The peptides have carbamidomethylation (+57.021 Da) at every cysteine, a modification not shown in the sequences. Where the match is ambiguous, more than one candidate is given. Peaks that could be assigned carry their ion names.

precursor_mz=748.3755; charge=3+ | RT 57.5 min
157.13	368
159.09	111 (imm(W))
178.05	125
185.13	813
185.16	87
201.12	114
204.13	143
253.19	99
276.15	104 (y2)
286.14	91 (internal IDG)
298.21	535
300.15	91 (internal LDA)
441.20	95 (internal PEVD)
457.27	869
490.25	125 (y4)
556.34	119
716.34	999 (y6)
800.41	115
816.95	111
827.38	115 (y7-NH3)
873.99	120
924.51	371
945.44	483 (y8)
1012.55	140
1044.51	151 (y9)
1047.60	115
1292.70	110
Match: WDTVLDAIDGLVTQPEVDEK (very likely, 90%)
Calculated monoisotopic mass: 2242.1005 Da
Matched intensity: 35%
Bond coverage: 5 of 19
Source protein: Primosomal protein (RAM_04410, A0A9R0U695)
Protein positions: 168-187
Organism: Amycolatopsis mediterranei
Observed mass: 2242.105 Da
Order not fixed by the main ion series: W1-L11, T13-Q14, P15-E16, V17-D18, E19-K20
Likely also present: IALVTLLAEGHLLVEDVPGVGK [z=3] - 185.13 = b2; 204.13 = y2; 298.21 = b3; 457.27 = y5; 556.34 = y6; 800.41 = y8

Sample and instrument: The sample originates from Amycolatopsis mediterranei S699. Sample details: material: cells. The proteins underwent trypsin digestion. Data acquired on Q Exactive.